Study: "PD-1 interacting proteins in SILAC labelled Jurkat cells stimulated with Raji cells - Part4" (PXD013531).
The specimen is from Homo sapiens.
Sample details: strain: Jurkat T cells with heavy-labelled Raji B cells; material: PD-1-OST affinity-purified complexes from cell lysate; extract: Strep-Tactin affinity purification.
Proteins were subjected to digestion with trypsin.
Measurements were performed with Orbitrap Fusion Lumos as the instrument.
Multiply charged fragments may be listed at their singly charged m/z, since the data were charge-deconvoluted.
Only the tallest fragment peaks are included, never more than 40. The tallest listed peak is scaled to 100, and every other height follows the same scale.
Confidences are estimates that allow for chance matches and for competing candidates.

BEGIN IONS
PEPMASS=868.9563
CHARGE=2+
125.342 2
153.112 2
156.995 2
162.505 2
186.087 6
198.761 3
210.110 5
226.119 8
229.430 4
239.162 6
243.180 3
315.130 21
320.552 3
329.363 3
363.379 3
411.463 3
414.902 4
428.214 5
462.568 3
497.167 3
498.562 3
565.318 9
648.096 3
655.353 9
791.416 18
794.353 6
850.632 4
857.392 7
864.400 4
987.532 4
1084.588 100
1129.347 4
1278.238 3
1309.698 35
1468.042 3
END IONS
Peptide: ANELPQPPVPEPANAGK(+8.01) 90%
Elemental formula: C70[13C]6H121N19[15N]2O25 | Calculated monoisotopic mass: 1735.8984 Da | Error: -0.2 ppm | Explained intensity: 71% | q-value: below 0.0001 | From protein: General transcription factor II-I (GTF2I, P78347) | Measured neutral mass: 1735.898 Da | Stretches of unproven order: A1-N2, P5-Q6, P8-V9, P10-E11, P12-K17
What each peak is: 565.318 y6, 791.416 y8, 987.532 y10, 1084.588 y11, 1309.698 y13, 655.353 y13²⁺, 186.087 b2, 315.130 b3, 428.214 b4, 226.119 internal PQ